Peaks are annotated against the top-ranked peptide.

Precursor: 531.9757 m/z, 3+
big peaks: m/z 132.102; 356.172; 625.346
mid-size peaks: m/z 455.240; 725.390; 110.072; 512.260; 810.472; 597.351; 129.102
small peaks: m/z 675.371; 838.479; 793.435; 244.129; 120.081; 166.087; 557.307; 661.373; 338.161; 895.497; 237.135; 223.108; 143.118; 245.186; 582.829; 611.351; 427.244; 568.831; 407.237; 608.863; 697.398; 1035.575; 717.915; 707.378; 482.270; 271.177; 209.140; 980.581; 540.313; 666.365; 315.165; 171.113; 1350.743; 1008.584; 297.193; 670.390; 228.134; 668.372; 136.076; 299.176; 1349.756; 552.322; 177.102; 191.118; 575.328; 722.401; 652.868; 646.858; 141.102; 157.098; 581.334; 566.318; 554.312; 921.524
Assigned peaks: 132.102 [y1] | 245.186 [y2] | 356.172 [b3] | 455.240 [b4] | 512.260 [b5] | 625.346 [b6] | 722.401 [b7] | 793.435 [b8] | 921.524 [b9] | 582.829 [b12++] | 646.858 [b14++] | 675.371 [b15++] | 338.161 [b3-H2O] | 666.365 [b15-H2O++] | 191.118 [a2] | 427.244 [a4] | 597.351 [a6] | 129.102 [int(VG-CO)] | 143.118 [int(GL-CO)] | 157.098 [int(VG)] | 171.113 [int(GL)] | 209.140 [int(HV-CO)] | 228.134 [int(GVA)] | 237.135 [int(HV)] | 244.129 [int(SGV)] | 297.193 [int(PAK)] | 315.165 [int(SGVA)] | 407.237 [int(HVGL)] | 540.313 [int(PAKSGV)] | 110.072 [imm(H)] | 120.081 [imm(F)]
Suggested sequence: AFHVGLPAKSGVAGGIL
Reliability: almost certain, 99%
Other candidates: none in contention
Mods: none; Formula: C74H120N20O19; Theoretical neutral mass: 1592.9039 Da; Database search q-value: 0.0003; From protein: Glutaminase kidney isoform, mitochondrial (GLS, O94925); Protein positions: 473-489; Protein's organism: Homo sapiens

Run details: The sample was sourced from Homo sapiens. Sample details: material: prefrontal cortex, sarkosyl-insoluble filament extract; clinical group: FTLD-TDP type C; extract: sarkosyl-insoluble, chymotrypsin digest; fraction: 3. The protein sample was treated with chymotrypsin for digestion. Spectra were recorded on Q Exactive Plus using HCD fragmentation.